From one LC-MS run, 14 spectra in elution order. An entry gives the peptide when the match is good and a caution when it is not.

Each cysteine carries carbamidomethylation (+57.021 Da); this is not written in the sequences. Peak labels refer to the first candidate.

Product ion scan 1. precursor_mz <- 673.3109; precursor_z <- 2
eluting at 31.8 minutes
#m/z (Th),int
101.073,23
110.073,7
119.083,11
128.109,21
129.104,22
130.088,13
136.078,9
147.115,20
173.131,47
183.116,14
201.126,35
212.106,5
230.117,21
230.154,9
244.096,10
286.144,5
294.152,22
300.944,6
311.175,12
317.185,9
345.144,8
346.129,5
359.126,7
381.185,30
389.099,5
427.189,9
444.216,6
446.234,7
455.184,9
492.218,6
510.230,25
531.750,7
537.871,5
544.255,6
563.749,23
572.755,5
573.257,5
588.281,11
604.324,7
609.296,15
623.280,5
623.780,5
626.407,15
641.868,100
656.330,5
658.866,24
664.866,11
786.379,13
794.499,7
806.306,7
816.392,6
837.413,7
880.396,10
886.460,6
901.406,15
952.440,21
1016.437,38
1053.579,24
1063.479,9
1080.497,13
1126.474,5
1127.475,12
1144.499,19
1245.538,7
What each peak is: 147.115 y1 | 294.152 y2 | 381.185 y3 | 510.230 y4 | 786.379 y6 | 901.406 y7 | 1016.437 y8 | 1144.499 y9 | 572.755 y9^2 | 1245.538 y10 | 623.280 y10^2 | 201.126 b2 | 444.216 b4 | 129.104 y1-H2O | 130.088 y1-NH3 | 230.154 y2-CH4SO | 317.185 y3-CH4SO | 446.234 y4-CH4SO | 492.218 y4-H2O | 609.296 y5-CH4SO | 837.413 y7-CH4SO | 952.440 y8-CH4SO | 1080.497 y9-CH4SO | 1127.475 y9-NH3 | 563.749 y9-H2O^2 | 183.116 b2-H2O | 311.175 b3-H2O | 427.189 b4-NH3 | 173.131 a2 | 212.106 internal TQ-H2O | 230.117 internal TQ | 244.096 internal QD | 345.144 internal TQD | 359.126 internal QDD | 101.073 immonium Q | 136.078 immonium Y | 573.257 y9^2 isotope | 623.780 y10^2 isotope
Proposed peptides:
#1 VTQDDLYESM[Oxidation]K at M+1 (confidence 99%)
PTMs: oxidation on M10; Theoretical neutral mass: 1343.5915 Da; Residues whose order the peaks leave open: L6-Y7

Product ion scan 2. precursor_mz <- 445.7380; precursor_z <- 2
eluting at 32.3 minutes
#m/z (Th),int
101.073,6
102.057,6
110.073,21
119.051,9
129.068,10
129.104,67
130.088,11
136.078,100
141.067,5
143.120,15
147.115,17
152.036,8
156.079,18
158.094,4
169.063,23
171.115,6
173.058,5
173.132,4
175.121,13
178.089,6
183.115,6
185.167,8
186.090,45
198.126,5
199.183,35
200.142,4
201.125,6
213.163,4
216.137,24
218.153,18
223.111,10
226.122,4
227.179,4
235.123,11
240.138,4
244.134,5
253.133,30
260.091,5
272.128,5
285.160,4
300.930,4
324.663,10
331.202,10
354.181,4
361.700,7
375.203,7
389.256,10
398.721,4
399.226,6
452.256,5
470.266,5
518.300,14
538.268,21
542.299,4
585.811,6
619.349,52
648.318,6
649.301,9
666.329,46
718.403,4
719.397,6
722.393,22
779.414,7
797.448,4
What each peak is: 175.121 y1 | 389.256 y3 | 518.300 y4 | 619.349 y5 | 173.058 b2 | 272.128 b3 | 158.094 y1-NH3 | 244.134 a3 | 102.057 immonium E
Proposed peptides:
#1 N[Deamidated]GVTEITR (confidence 80%)

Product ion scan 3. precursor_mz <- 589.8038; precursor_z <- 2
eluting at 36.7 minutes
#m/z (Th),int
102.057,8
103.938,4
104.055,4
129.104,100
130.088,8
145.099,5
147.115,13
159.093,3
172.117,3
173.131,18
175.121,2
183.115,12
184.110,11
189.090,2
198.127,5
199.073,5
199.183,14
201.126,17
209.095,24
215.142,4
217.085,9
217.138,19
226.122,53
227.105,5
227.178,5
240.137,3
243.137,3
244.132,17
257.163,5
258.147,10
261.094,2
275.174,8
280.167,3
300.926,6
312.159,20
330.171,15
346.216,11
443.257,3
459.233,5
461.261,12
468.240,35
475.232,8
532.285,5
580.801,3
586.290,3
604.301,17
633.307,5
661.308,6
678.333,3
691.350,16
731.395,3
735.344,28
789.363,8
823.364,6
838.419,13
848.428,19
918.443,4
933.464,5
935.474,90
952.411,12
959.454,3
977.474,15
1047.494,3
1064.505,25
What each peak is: 147.115 y1 | 275.174 y2 | 346.216 y3 | 604.301 y5 | 735.344 y6 | 848.428 y7 | 977.474 y8 | 1064.505 y9 | 201.126 b2 | 330.171 b3 | 443.257 b4 | 129.104 y1-H2O | 130.088 y1-NH3 | 257.163 y2-H2O | 258.147 y2-NH3 | 586.290 y5-H2O | 959.454 y8-H2O | 183.115 b2-H2O | 312.159 b3-H2O | 173.131 a2 | 102.057 immonium E | 104.055 immonium M
Proposed peptides:
#1 ISELMEEAQK at M+1 (confidence 99%)
PTMs: none; Theoretical neutral mass: 1176.5696 Da; Residues whose order the peaks leave open: none

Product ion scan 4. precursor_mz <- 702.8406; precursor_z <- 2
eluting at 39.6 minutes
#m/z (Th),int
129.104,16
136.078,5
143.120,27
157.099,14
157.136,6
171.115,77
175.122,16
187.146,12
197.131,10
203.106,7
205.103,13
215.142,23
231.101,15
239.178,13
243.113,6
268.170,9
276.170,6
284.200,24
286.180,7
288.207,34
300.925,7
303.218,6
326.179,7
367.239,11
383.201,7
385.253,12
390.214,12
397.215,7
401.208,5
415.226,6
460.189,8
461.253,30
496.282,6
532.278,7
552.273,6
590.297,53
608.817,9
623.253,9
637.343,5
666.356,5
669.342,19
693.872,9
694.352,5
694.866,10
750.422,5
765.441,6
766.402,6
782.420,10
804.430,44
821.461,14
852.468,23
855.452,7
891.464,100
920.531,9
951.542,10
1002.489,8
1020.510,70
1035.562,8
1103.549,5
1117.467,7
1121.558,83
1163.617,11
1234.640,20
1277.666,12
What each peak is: 175.122 y1 | 288.207 y2 | 532.278 y4 | 669.342 y5 | 782.420 y6 | 460.189 b4 | 623.253 b5 | 1117.467 b9 | 383.201 y6-NH3^2 | 136.078 immonium Y
Proposed peptides:
#1 [Glu->pyro-Glu]-EYANYLHEDLR (confidence 30%)

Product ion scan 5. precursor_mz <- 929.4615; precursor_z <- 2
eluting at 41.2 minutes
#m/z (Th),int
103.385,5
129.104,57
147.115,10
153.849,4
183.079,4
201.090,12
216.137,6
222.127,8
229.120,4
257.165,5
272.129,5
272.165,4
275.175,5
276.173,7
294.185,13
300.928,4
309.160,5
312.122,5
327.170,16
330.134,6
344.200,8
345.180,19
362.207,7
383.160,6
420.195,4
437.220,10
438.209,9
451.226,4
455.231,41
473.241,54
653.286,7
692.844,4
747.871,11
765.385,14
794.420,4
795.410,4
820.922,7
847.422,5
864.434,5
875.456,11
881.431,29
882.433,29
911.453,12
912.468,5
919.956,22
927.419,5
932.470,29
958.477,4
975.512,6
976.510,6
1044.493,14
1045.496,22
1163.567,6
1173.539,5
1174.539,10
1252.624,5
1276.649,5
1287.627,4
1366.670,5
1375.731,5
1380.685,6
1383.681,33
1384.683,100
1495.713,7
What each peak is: 147.115 y1 | 294.185 y2 | 881.431 y8 | 1044.493 y9 | 1173.539 y10 | 1383.681 y12 | 345.180 b3 | 473.241 b4 | 129.104 y1-H2O | 276.173 y2-H2O | 327.170 b3-H2O | 455.231 b4-H2O | 794.420 b7-H2O | 919.956 precursor-NH3^2 | 344.200 internal SKQ | 882.433 y8 isotope | 1045.496 y9 isotope | 1174.539 y10 isotope | 1384.683 y12 isotope
Proposed peptides:
#1 ESKQPLEYPSCGSVFK at M+2 (confidence 90%)
PTMs: only the fixed ones; Theoretical neutral mass: 1854.8822 Da; Residues whose order the peaks leave open: E1-K3, P5-L6, P9-V14

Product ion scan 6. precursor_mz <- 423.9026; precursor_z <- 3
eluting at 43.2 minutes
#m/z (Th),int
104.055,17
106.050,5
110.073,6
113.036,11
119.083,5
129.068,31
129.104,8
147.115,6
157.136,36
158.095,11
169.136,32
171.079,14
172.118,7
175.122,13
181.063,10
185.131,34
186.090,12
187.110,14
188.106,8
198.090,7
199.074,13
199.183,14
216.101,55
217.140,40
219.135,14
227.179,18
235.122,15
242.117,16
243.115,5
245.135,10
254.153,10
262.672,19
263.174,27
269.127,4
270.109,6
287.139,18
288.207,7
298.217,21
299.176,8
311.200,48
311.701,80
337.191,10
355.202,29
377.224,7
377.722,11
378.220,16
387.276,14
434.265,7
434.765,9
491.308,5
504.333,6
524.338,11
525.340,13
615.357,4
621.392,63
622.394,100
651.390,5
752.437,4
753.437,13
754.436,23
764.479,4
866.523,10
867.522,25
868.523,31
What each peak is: 147.115 y1 | 651.390 y5 | 764.479 y6 | 299.176 y7^3 | 245.135 b2 | 217.140 a2 | 104.055 immonium M
Proposed peptides:
#1 MIEMLNVYKK at M+1 (confidence 30%)

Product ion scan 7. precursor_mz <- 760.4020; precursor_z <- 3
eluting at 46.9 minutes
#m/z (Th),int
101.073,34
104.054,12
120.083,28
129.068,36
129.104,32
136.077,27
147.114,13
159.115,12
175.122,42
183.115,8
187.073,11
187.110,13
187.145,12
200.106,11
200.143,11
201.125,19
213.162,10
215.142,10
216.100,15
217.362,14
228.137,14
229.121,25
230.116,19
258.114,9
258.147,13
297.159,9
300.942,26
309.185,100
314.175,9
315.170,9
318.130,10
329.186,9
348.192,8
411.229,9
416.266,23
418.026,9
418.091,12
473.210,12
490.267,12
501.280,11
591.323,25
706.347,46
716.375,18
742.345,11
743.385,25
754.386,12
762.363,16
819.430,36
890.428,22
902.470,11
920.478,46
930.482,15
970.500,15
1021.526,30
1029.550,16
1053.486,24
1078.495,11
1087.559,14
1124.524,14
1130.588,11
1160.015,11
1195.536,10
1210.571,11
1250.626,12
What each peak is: 175.122 y1 | 490.267 y4 | 706.347 y6 | 819.430 y7 | 920.478 y8 | 1021.526 y9 | 1250.626 y11 | 229.121 b2 | 930.482 b9 | 1029.550 b10 | 902.470 y8-H2O | 201.125 a2 | 258.147 internal GVT | 318.130 internal DTT | 329.186 internal VTQ | 101.073 immonium Q | 104.054 immonium M
Proposed peptides:
#1 IDMSLKGQGVTQTTLDTTVDR (confidence 99%)
PTMs: none; Theoretical neutral mass: 2278.1475 Da; Mass error: +16.1 ppm; Specificity: one end was not made by the enzyme; Residues whose order the peaks leave open: I1-D2, M3-G9, T11-Q12, D16-T17, T18-D20

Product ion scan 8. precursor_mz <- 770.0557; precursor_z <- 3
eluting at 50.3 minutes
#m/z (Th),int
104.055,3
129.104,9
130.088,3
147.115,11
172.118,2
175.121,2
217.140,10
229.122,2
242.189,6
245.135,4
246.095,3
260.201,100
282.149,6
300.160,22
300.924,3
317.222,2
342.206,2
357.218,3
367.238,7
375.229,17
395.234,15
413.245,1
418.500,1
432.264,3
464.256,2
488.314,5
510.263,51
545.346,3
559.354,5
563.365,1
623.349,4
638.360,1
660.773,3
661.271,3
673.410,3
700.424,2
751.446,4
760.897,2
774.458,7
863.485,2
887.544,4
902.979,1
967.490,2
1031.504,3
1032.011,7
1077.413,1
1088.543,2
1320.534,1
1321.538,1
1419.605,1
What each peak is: 175.121 y1 | 432.264 y4 | 545.346 y5 | 673.410 y6 | 774.458 y7 | 887.544 y8 | 1031.504 y17^2 | 245.135 b2 | 1320.534 b10 | 660.773 b10^2 | 1419.605 b11 | 217.140 a2 | 104.055 immonium M | 661.271 b10^2 isotope | 1032.011 y17^2 isotope | 1321.538 b10 isotope
Proposed peptides:
#1 MIEEERECQDVITQLSAVR at M+2 (confidence 90%)
PTMs: only the fixed ones; Theoretical neutral mass: 2305.1042 Da; Residues whose order the peaks leave open: M1-I2, E3-D10, S16-V18

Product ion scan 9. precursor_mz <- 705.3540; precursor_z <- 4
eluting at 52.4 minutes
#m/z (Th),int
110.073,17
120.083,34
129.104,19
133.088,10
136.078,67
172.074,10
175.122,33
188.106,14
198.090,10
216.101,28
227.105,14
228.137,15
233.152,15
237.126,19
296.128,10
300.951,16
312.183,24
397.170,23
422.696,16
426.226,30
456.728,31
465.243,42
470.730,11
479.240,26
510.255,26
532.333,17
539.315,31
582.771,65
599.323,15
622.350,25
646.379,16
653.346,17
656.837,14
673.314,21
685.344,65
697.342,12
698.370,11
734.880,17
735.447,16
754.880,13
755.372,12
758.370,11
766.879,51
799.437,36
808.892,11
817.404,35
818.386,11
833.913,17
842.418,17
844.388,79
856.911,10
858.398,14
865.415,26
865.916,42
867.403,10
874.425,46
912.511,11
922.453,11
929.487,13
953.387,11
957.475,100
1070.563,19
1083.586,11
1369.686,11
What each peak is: 175.122 y1 | 312.183 y2 | 426.226 y3 | 539.315 y4 | 799.437 y6 | 912.511 y7 | 1083.586 y9 | 599.323 y10^2 | 656.837 y11^2 | 1369.686 y12 | 685.344 y12^2 | 766.879 y13^2 | 817.404 y14^2 | 874.425 y15^2 | 397.170 b3 | 510.255 b4 | 673.314 b5 | 844.388 b7 | 422.696 b7^2 | 957.475 b8 | 479.240 b8^2 | 1070.563 b9 | 622.350 y5-CH4SO | 653.346 y12-CH4SO^2 | 734.880 y13-CH4SO^2 | 758.370 y13-NH3^2 | 808.892 y14-NH3^2 | 865.415 y15-H2O^2 | 865.916 y15-NH3^2 | 922.453 y16-NH3^2 | 470.730 b8-NH3^2 | 172.074 internal GN | 188.106 internal NT-CO | 198.090 internal NT-H2O | 216.101 internal NT | 228.137 internal NL | 110.073 immonium H | 136.078 immonium Y
Proposed peptides:
#1 VCHLYGNLLNTYGDNGNLLM[Oxidation]LNHR at M+1 (confidence 99%)
PTMs: oxidation on M20; Theoretical neutral mass: 2816.3487 Da; Residues whose order the peaks leave open: V1-H3, G6-N7, G16-N17, L19-M20

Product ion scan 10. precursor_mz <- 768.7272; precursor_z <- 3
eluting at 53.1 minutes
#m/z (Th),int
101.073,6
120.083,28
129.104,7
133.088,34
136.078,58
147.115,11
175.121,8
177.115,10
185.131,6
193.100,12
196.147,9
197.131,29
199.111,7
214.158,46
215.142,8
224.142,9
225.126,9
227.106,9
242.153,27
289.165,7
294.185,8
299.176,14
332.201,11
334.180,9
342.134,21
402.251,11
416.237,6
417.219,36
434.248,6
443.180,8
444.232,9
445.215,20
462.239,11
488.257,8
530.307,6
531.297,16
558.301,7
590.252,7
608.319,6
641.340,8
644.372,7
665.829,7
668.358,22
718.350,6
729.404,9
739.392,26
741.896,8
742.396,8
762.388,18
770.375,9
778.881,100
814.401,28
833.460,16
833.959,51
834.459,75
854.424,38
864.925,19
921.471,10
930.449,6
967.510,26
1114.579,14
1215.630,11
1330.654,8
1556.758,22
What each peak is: 175.121 y1 | 289.165 y2 | 402.251 y3 | 531.297 y4 | 668.358 y5 | 739.392 y6 | 854.424 y7 | 967.510 y8 | 1114.579 y9 | 1215.630 y10 | 608.319 y10^2 | 1330.654 y11 | 665.829 y11^2 | 1556.758 y13 | 778.881 y13^2 | 814.401 y14^2 | 864.925 y15^2 | 921.471 y16^2 | 242.153 b2 | 299.176 b3 | 462.239 b4 | 770.375 y13-NH3^2 | 224.142 b2-H2O | 225.126 b2-NH3 | 444.232 b4-H2O | 445.215 b4-NH3 | 558.301 b5-NH3 | 729.404 b7-H2O | 101.073 a1 | 214.158 a2 | 434.248 a4 | 762.388 precursor-H2O^3 | 197.131 internal IT-H2O | 199.111 internal PE-CO | 215.142 internal IT | 227.106 internal PE | 334.180 internal LGY | 342.134 internal PED | 590.252 internal PEDTF | 120.083 immonium F | 136.078 immonium Y
Proposed peptides:
#1 QLGYITAPEDTFIDAHELNR at M+1 (confidence 99%)
PTMs: none; Theoretical neutral mass: 2302.1230 Da; Residues whose order the peaks leave open: Q1-L2, P8-E9

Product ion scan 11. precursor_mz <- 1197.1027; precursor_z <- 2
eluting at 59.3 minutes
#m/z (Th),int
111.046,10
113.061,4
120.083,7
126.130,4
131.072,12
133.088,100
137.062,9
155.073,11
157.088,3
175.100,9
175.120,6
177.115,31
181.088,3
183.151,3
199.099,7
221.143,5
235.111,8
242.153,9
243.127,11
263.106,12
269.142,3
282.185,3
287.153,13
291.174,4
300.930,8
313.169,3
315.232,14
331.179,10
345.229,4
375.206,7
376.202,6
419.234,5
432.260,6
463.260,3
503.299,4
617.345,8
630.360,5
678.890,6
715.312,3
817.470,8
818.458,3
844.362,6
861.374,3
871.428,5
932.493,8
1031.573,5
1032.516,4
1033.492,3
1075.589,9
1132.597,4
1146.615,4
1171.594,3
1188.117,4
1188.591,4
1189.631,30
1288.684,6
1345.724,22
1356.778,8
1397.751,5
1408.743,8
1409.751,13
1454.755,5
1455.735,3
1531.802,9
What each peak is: 175.120 y1 | 345.229 y3 | 432.260 y4 | 503.299 y5 | 617.345 y6 | 817.470 y8 | 932.493 y9 | 1031.573 y10 | 1132.597 y11 | 1189.631 y12 | 1288.684 y13 | 1345.724 y14 | 1531.802 y15 | 242.153 b3 | 861.374 b8 | 715.312 b7-NH3 | 844.362 b8-NH3 | 120.083 immonium F
Proposed peptides:
#1 AGLFDNNEWGVGTVDSLNASGIR at M+1 (confidence 99%)
PTMs: none; Theoretical neutral mass: 2391.1455 Da; Residues whose order the peaks leave open: A1-L3, F4-E8, S16-L17, G21-I22

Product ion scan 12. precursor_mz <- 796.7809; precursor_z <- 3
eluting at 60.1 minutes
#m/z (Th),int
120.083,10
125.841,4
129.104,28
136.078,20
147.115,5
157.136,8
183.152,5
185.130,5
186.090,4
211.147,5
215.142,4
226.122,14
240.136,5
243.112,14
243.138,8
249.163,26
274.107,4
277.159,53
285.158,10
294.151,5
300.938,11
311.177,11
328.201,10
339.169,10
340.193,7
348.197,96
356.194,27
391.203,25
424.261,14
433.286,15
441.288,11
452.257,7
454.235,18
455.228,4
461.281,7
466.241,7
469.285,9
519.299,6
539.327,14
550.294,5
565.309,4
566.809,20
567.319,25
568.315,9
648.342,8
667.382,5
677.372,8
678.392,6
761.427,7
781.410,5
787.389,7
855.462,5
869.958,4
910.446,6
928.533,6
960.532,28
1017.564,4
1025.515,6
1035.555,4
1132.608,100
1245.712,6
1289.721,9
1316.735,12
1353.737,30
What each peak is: 147.115 y1 | 294.151 y2 | 787.389 y6 | 1353.737 y12 | 677.372 y12^2 | 855.462 y15^2 | 960.532 y17^2 | 285.158 b3 | 356.194 b4 | 469.285 b5 | 129.104 y1-H2O | 928.533 y17-CH4SO^2 | 339.169 b4-NH3 | 452.257 b5-NH3 | 328.201 a4 | 441.288 a5
Proposed peptides:
#1 IGNALPLENIPVGTVIHNIEM[Oxidation]K (confidence 90%)
PTMs: oxidation on M21; Theoretical neutral mass: 2387.2883 Da; Mass error: +13.6 ppm; Residues whose order the peaks leave open: I1-N3, P6-L7, E8-I10, P11-I16, H17-E20

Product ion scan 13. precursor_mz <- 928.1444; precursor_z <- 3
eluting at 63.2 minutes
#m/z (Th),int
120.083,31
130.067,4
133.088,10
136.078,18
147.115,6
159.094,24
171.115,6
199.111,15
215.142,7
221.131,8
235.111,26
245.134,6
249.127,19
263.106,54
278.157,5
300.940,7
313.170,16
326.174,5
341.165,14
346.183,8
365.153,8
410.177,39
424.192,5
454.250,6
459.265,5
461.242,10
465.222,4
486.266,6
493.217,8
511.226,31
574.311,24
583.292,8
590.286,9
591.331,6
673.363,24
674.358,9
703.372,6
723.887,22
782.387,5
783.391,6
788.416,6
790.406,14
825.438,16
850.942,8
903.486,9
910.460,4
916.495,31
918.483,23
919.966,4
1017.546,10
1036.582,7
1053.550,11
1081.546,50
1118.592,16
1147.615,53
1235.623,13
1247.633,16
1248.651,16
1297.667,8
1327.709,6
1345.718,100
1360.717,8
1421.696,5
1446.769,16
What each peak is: 147.115 y1 | 278.157 y2 | 591.331 y5 | 916.495 y8 | 1017.546 y9 | 1118.592 y10 | 1247.633 y11 | 1360.717 y12 | 850.942 y15^2 | 674.358 b6 | 918.483 b8 | 1081.546 b9 | 1235.623 b11 | 1421.696 b12 | 1053.550 a9 | 326.174 internal PLD | 341.165 internal PGW | 454.250 internal PGWL | 465.222 internal FYPG | 583.292 internal PGWLE | 120.083 immonium F | 136.078 immonium Y | 159.094 immonium W
Proposed peptides:
#1 RTVETSPFYPGWLETTPLDLAEMK at M+1 (confidence 99%)
PTMs: none; Theoretical neutral mass: 2780.3731 Da; Residues whose order the peaks leave open: R1-S6, P7-F8, P10-G11, P17-D19, L20-E22

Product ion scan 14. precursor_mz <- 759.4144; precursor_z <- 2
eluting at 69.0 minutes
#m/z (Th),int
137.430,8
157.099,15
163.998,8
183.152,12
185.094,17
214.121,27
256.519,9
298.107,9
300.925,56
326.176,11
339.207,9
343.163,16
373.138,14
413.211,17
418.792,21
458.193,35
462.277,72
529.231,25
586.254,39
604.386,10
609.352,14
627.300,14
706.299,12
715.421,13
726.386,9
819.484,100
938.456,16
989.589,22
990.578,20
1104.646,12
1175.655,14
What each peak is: 462.277 y4 | 609.352 y5 | 819.484 y7 | 989.589 y9 | 1175.655 y11 | 214.121 b2 | 343.163 b3 | 458.193 b4 | 529.231 b5 | 586.254 b6 | 339.207 internal AGIP | 373.138 internal EDAG
Proposed peptides:
#1 [Carbamyl]-GIEDAGIPIFPFAK (confidence 90%)
PTMs: carbamylation on the N-terminus; Theoretical neutral mass: 1516.7926 Da; Mass error: +14.3 ppm; Residues whose order the peaks leave open: G1-I2, P8-I9, P11-K14

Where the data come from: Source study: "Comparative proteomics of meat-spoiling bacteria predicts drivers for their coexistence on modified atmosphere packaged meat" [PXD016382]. Digestion enzyme: trypsin. Mass spectrometer: Q Exactive HF-X. Fragmentation method: HCD.